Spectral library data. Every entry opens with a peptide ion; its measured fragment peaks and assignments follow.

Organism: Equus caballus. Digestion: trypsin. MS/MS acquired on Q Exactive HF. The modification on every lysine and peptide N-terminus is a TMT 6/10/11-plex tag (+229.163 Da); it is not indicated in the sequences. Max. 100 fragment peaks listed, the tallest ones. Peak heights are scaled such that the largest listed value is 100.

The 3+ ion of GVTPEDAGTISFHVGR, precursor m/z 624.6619
	peak(110.07, 100) imm. H
	peak(112.08, 4)
	peak(112.09, 4) imm. R-NH3
	peak(115.09, 14)
	peak(120.08, 26) imm. F
	peak(136.08, 23)
	peak(157.11, 4) y1-H2O
	peak(157.13, 5)
	peak(158.09, 6) y1-NH3
	peak(159.08, 4)
	peak(159.09, 6)
	peak(166.06, 11)
	peak(175.09, 16)
	peak(175.12, 26) y1
	peak(176.16, 5)
	peak(181.06, 8)
	peak(187.14, 6)
	peak(198.12, 6)
	peak(199.07, 7)
	peak(199.11, 5)
	peak(200.11, 9)
	peak(200.14, 7)
	peak(207.12, 10)
	peak(212.10, 5)
	peak(216.10, 26)
	peak(226.12, 27)
	peak(227.10, 6)
	peak(228.13, 4)
	peak(230.17, 68) intact tag
	peak(232.14, 9) y2
	peak(235.12, 20)
	peak(235.14, 9)
	peak(237.13, 5)
	peak(241.08, 4)
	peak(248.18, 77)
	peak(263.14, 12)
	peak(284.14, 5)
	peak(287.19, 4) b1
	peak(288.20, 11)
	peak(306.16, 4)
	peak(325.19, 9)
	peak(331.21, 8) y3
	peak(337.15, 9)
	peak(341.67, 6)
	peak(342.13, 22) internal PED
	peak(343.25, 6)
	peak(345.14, 4) internal DAGT
	peak(350.18, 5)
	peak(358.26, 5) a2
	peak(365.24, 5)
	peak(372.17, 9) internal SFH
	peak(376.28, 42)
	peak(386.26, 17) b2
	peak(391.70, 4)
	peak(405.70, 19)
	peak(426.22, 4)
	peak(433.30, 4)
	peak(443.28, 6)
	peak(447.31, 12)
	peak(459.31, 4) a3
	peak(462.24, 6)
	peak(467.80, 5)
	peak(468.27, 11) y4
	peak(469.30, 9) b3-H2O
	peak(487.31, 55) b3
	peak(488.25, 4)
	peak(495.27, 4)
	peak(543.30, 6)
	peak(548.32, 7)
	peak(573.84, 24)
	peak(594.82, 7)
	peak(603.33, 31)
	peak(607.30, 11)
	peak(615.34, 12) y5
	peak(616.32, 32)
	peak(619.36, 11)
	peak(642.37, 7)
	peak(690.90, 12)
	peak(702.37, 33) y6
	peak(713.40, 7) b5
	peak(718.33, 8)
	peak(724.42, 5)
	peak(726.42, 5)
	peak(766.43, 11)
	peak(809.37, 4)
	peak(815.45, 11) y7
	peak(817.40, 5)
	peak(828.43, 29) b6
	peak(916.50, 4) y8
	peak(918.44, 4)
	peak(956.49, 9) b8
	peak(973.52, 10) y9
	peak(1039.52, 4) b9-H2O
	peak(1044.56, 4) y10
	peak(1048.54, 5)
	peak(1049.56, 8)
	peak(1074.51, 5)
	peak(1077.52, 4)
	peak(1091.54, 4)
	peak(1146.68, 18)
Est. probability: 0.99